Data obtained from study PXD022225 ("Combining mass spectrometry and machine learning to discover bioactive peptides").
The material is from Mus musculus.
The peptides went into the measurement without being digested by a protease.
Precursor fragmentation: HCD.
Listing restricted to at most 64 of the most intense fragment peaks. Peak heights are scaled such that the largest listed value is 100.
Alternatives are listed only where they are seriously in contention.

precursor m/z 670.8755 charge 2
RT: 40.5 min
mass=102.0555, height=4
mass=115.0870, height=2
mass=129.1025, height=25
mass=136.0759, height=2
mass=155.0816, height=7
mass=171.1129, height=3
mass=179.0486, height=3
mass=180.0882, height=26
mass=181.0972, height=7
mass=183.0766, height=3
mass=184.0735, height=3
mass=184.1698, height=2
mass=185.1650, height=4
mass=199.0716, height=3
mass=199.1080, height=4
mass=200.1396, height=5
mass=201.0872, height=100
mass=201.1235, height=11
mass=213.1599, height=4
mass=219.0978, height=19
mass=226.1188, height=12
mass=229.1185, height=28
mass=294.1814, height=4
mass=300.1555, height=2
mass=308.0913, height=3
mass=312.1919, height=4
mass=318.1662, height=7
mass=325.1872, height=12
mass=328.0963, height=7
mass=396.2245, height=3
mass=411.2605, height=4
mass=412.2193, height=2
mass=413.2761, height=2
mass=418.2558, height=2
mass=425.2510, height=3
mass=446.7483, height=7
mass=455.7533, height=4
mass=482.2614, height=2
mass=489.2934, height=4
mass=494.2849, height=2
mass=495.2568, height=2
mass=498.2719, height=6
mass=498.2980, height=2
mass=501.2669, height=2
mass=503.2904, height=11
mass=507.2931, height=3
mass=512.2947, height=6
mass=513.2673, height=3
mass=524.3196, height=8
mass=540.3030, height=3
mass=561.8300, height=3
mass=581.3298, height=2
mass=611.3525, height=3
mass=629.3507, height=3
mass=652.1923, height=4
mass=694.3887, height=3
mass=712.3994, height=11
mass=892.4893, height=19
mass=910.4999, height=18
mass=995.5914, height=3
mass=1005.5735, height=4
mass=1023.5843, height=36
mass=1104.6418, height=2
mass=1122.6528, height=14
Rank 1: KAPQVSTPTLVEA [very strong]
Modified residues: none
Elemental formula: C59H101N15O20
Calculated monoisotopic mass: 1339.7347 Da
Error: +1.3 ppm
Matched intensity: 77%
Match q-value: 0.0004
Protein match: Albumin (Alb, P07724)
Species: Mus musculus
Precursor neutral mass: 1339.736 Da
Annotation: 201.0872 [y2-H2O], 1023.5843 [b10], 229.1185 [int VE], 219.0978 [y2], 892.4893 [b9-H2O], 910.4999 [b9], 1122.6528 [b11], 226.1188 [int PQ], 325.1872 [int PQV], 503.2904 [b10-H2O++], 712.3994 [b7], 201.1235 [int VE-CO], 524.3196 [b5], 318.1662 [y3], 446.7483 [b9-H2O++], 181.0972 [int TP-H2O], 512.2947 [b10++], 200.1396 [b2], 1005.5735 [b10-H2O], 411.2605 [int PTLV], 199.1080 [int TP], 294.1814 [int PTL-H2O], 213.1599 [int LV], 185.1650 [int LV-CO], 312.1919 [int PTL], 455.7533 [b9++], 102.0555 [Imm-E], 561.8300 [b11++], 396.2245 [b8-H2O++], 513.2673 [int PQVST], 629.3507 [y6], 540.3030 [int PTLVE], 694.3887 [b7-H2O], 995.5914 [a10], 425.2510 [b4], 611.3525 [b6], 171.1129 [int TP-CO], 507.2931 [b5-NH3], 300.1555 [y3-H2O], 412.2193 [int PQVS], 1104.6418 [b11-H2O]